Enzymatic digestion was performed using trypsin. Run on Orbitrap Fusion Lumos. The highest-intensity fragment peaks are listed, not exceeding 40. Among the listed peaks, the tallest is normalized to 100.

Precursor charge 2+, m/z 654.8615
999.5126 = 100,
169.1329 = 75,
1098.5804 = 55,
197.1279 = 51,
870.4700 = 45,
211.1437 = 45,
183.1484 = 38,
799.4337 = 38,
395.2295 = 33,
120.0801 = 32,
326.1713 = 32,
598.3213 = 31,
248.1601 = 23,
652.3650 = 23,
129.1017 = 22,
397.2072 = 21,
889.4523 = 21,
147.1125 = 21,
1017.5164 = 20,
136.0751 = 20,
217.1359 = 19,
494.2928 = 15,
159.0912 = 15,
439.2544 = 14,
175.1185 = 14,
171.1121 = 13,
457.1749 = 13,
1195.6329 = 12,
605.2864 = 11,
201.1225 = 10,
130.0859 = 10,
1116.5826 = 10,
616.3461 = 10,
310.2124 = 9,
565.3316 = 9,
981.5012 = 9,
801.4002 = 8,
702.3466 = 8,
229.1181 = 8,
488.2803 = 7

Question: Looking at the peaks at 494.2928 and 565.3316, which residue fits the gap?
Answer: They sit 71.0388 apart, and that matches alanine (A) (residue mass 71.0371).

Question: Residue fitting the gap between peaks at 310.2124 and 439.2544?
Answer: The step is 129.0420; glutamate (E) has residue mass 129.0426 and matches it.

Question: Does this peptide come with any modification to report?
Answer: No modifications to list.

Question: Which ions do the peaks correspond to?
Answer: y1 at 147.1125 | y2 at 248.1601 | y3 at 395.2295 | y4 at 494.2928 | y5 at 565.3316 | y6 at 652.3650 | y7 at 799.4337 | y8 at 870.4700 | y9 at 999.5126 | y10 at 1098.5804 | y11 at 1195.6329 | y11²⁺ at 598.3213 | b2 at 211.1437 | b3 at 310.2124 | b4 at 439.2544 | y1-H2O at 129.1017 | y1-NH3 at 130.0859 | y9-H2O at 981.5012 | a2 at 183.1484 | int. PV-CO at 169.1329 | int. AV at 171.1121 | int. PV at 197.1279 | int. VE-CO at 201.1225 | int. VE at 229.1181 | int. PVE at 326.1713 | int. PVEA at 397.2072 | imm F at 120.0801

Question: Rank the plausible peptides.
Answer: LPVEAFSAVFTK (secure)
Another precursor seems to contribute: MLSAVSQQVQC[+57.0215]IQEALR (3+), giving y1 at 175.1185 | y4 at 488.2803 | y7 at 889.4523 | y8 at 1017.5164 | y9 at 1116.5826